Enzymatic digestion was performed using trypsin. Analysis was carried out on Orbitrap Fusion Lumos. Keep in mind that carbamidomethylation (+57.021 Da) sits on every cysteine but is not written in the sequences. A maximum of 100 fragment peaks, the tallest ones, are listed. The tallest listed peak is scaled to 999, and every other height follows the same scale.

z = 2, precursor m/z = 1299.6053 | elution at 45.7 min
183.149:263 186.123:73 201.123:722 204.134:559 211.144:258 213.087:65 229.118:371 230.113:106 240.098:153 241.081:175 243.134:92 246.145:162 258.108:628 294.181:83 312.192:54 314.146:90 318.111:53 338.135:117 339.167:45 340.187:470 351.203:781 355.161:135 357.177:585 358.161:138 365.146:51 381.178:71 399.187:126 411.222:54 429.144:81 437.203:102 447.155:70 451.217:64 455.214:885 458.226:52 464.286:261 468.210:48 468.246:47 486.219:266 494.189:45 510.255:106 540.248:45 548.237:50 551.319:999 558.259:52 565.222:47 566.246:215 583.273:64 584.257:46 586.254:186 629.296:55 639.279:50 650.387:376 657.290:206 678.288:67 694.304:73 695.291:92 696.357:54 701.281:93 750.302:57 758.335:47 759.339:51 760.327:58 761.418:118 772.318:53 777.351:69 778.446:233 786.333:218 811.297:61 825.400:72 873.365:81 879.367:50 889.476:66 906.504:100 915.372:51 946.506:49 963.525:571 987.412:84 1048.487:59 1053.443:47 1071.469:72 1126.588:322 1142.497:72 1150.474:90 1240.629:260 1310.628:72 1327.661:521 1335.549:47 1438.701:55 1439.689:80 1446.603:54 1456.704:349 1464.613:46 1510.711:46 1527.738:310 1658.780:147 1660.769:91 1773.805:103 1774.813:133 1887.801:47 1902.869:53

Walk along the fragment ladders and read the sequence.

The precursor at m/z 1299.6053, charge 2+, has a neutral mass of 2597.196 Da.

y ladder, starting at 19.018 for water plus a proton, read from the C-terminus:
y2 204.134: +185.116 = a gap that fits G + K (order open)
y3 351.203: +147.069 = F
y4 464.286: +113.083 = L/I
y5 551.319: +87.033 = S
y6 650.387: +99.068 = V
y7 778.446: +128.059 = Q
y8 906.504: +128.058 = Q
y9 963.525: +57.021 = G
y10 1126.588: +163.063 = Y
y11 1240.629: +114.041 = N
y12 1327.661: +87.032 = S
y13 1456.704: +129.043 = E
y14 1527.738: +71.034 = A
y15 1658.780: +131.042 = M
y16 1773.805: +115.025 = D
Between the last y ion and the whole peptide (MH+): 824.40 = a stretch that the mass alone does not identify

b series read N-terminus first; origin at a proton (1.007):
b2 229.118: +228.111 = a gap that fits D + L/I, or E + V, or M + P (order open)
b3 357.177: +128.059 = Q
b4 486.219: +129.042 = E
b5 583.273: +97.054 = P
b6 696.357: +113.084 = L/I
b7 825.400: +129.043 = E
b9 1071.469: +246.069 = a gap that fits D + M (order open)
b10 1142.497: +71.028 = A

Result: (228.111 Da)QEPLEDMAESNYGQQVSLF(185.116 Da), incomplete where a mass is shown. L is written for L/I.

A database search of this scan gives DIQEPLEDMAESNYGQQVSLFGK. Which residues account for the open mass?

228.111 Da is DI, whose residues add up to 228.111.
185.116 Da is GK, whose residues add up to 185.116.
Its calculated mass is 2597.196 Da, and the precursor gives 2597.196.

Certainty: 99%
Marked peaks: int PL-28 = 183.149; y2-18 = 186.123; a2 = 201.123; y2 = 204.134; int PL = 211.144; b2 = 229.118; int QE-28 = 230.113; int QE-18 = 240.098; int LE = 243.134; int QE = 258.108; int GQQ = 314.146; int DMA = 318.111; b3-18 = 339.167; int EPL = 340.187; y3 = 351.203; int QEP = 355.161; b3 = 357.177; int LED = 358.161; int SNY = 365.146; int EDMA = 447.155; int PLED = 455.214; a4 = 458.226; y4 = 464.286; b4-18 = 468.210; int IQEP = 468.246; b4 = 486.219; int ESNY = 494.189; y5 = 551.319; b5-17 = 566.246; b5 = 583.273; int PLEDM = 586.254; y6 = 650.387; int PLEDMA = 657.290; b6 = 696.357; y7-17 = 761.418; y7 = 778.446; b7 = 825.400; y8-17 = 889.476; y8 = 906.504; y9-17 = 946.506; y9 = 963.525; y19-17^2 = 1048.487; b9 = 1071.469; y10 = 1126.588; b10 = 1142.497; y11 = 1240.629; y12-17 = 1310.628; y12 = 1327.661; y13-18 = 1438.701; y13-17 = 1439.689; y13 = 1456.704; y14-17 = 1510.711; y14 = 1527.738; y15 = 1658.780; y16 = 1773.805; y16 M+1 = 1774.813; y17 = 1902.869